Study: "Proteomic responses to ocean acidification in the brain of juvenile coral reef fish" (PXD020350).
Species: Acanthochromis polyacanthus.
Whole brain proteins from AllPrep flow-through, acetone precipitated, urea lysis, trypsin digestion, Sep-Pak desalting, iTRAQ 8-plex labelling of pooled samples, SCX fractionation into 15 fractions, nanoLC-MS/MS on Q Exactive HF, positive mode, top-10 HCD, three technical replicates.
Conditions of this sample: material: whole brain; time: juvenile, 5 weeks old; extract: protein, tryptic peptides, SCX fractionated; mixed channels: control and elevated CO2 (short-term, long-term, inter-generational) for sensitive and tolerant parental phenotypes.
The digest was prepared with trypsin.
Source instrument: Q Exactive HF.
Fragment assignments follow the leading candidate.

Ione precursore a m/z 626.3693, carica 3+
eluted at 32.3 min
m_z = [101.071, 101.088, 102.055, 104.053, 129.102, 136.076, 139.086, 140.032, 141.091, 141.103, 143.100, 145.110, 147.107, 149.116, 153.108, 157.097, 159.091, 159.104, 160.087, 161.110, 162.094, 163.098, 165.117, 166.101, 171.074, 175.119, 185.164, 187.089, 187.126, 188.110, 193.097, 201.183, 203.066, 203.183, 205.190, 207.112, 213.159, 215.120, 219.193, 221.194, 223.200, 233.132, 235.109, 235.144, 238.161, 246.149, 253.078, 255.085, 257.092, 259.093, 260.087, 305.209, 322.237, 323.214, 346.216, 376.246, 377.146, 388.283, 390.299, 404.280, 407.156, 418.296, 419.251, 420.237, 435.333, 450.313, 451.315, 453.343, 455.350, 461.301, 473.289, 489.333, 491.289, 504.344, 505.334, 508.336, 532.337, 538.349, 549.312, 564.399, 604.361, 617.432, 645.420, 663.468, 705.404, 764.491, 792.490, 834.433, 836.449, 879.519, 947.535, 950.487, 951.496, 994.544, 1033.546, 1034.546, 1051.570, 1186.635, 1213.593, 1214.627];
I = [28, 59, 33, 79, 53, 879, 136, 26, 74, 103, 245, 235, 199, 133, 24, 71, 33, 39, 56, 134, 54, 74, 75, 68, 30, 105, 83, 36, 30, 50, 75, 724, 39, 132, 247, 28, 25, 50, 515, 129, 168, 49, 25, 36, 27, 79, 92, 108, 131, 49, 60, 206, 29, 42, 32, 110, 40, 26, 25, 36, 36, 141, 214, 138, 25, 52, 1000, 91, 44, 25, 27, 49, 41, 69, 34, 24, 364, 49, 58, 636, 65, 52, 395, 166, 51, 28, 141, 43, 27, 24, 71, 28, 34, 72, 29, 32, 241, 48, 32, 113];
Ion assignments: 136.076 immonium Y, 260.087 SDG internal, 305.209 cleaved tag, 407.156 FSDG internal, 419.251 b1, 451.315 y1, 504.344 a2, 532.337 b2, 564.399 y2, 645.420 b3, 663.468 y3, 764.491 a4, 792.490 b4, 879.519 b5, 994.544 b6, 1033.546 b7-H2O, 1034.546 b7-NH3, 1051.570 b7, 1186.635 a8, 1214.627 b8
Best match: [iTRAQ8plex]-NLLFSDGYVLK[iTRAQ8plex] (99%)
Modified residues: an iTRAQ 8-plex tag on the N-terminus and an iTRAQ 8-plex tag on K11; Formula: C74[13C]14H141N19[15N]2O23
Another precursor seems to contribute: [iTRAQ8plex]-ALDTMNFDVIK[iTRAQ8plex] (3+), giving 489.333 b2, 604.361 b3, 705.404 b4, 836.449 b5, 950.487 b6